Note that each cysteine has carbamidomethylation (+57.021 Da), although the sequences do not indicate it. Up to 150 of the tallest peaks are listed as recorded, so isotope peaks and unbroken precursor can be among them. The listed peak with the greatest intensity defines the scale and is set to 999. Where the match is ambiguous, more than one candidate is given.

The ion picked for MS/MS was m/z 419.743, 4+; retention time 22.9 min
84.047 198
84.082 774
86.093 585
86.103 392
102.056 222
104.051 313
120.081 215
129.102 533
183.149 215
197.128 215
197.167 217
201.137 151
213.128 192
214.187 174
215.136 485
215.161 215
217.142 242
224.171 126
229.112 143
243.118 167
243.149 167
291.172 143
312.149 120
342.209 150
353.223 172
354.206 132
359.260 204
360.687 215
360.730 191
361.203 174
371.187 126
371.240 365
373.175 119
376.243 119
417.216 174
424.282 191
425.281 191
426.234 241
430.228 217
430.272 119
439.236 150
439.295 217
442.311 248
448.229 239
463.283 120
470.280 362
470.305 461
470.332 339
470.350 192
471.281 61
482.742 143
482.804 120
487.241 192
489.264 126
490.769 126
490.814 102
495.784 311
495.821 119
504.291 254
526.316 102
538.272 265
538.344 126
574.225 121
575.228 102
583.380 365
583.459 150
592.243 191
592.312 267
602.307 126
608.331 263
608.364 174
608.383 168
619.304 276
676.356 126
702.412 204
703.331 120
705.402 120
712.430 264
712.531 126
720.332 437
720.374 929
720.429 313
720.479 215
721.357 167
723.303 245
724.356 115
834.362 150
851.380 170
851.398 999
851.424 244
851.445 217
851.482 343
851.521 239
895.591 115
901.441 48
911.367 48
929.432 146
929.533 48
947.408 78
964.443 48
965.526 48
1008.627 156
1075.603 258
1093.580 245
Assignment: KIEVIEIMTDRGSGK
Estimated probability: 99%
Formula: C71H126N20O24S | Share of listed intensity explained: 39% | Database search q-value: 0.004 | Observed mass: 1674.943 Da
Interpreted peaks:
* 84.047 = imm. E-H2O
* 84.082 = imm. K-NH3
* 102.056 = imm. E
* 104.051 = imm. M
* 129.102 = y1-H2O
* 214.187 = a2
* 224.171 = b2-H2O
* 291.172 = y3
* 342.209 = int IEV
* 353.223 = b3-H2O
* 354.206 = b3-NH3
* 360.687 = y7^2
* 371.240 = b3
* 417.216 = y8-H2O^2
* 442.311 = a4
* 470.280 = b8-NH3^2
* 470.305 = b4
* 482.742 = y9^2
* 504.291 = y5
* 538.272 = y10-H2O^2
* 583.380 = b5
* 602.307 = y6-NH3
* 619.304 = y6
* 703.331 = y7-NH3
* 712.430 = b6
* 720.374 = y7
* 834.362 = y8-NH3
* 851.398 = y8
* 1093.580 = y10

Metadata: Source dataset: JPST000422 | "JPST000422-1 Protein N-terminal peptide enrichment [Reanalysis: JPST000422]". Development of CHAMP, a method enriching protein N-terminal peptides by TrypN digestion followed by strong cation exchange chromatography without chemical derivatization. These runs are gradient SCX fractions of TrypN-digested HEK293T cell lysate peptides, each analysed by nanoLC-MS/MS to map where N-terminal and internal peptides elute. Sample conditions: run type: fraction series; organism: Homo sapiens; strain: HEK293T; material: cells; extract: TrypN digest, SCX salt gradient fractionation; fraction: SCX fraction 36. Proteins were proteolysed with trypsin. Acquisition was done on Orbitrap Fusion Lumos.